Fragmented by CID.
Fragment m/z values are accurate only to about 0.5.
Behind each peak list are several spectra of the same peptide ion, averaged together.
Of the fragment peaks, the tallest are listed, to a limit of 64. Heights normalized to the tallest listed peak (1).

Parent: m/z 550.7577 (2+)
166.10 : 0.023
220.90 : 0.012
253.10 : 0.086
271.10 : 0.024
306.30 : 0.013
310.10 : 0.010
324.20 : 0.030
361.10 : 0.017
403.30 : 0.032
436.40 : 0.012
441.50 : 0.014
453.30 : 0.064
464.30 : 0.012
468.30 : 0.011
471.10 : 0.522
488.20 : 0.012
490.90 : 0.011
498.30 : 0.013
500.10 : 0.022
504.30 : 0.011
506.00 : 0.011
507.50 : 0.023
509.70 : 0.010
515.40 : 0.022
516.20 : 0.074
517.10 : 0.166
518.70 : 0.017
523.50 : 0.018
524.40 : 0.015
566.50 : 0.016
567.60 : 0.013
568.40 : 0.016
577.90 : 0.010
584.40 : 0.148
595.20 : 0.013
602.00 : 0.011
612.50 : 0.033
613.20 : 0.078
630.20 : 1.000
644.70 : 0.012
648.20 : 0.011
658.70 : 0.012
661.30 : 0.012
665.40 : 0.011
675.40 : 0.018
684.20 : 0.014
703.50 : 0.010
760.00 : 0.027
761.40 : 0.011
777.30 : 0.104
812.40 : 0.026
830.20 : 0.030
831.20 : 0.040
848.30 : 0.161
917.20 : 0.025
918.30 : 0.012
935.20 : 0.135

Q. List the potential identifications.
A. NGVDMIFASF
Chance of being right: 99%

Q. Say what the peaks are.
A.
166.10: y1
253.10: y2 or b3-H2O
271.10: b3
324.20: y3
453.30: y4-H2O
471.10: y4
500.10: b5-NH3
517.10: b5
584.40: y5
613.20: b6-NH3
630.20: b6
777.30: b7
812.40: y7-H2O
831.20: b8-NH3
848.30: b8
917.20: b9-H2O
935.20: b9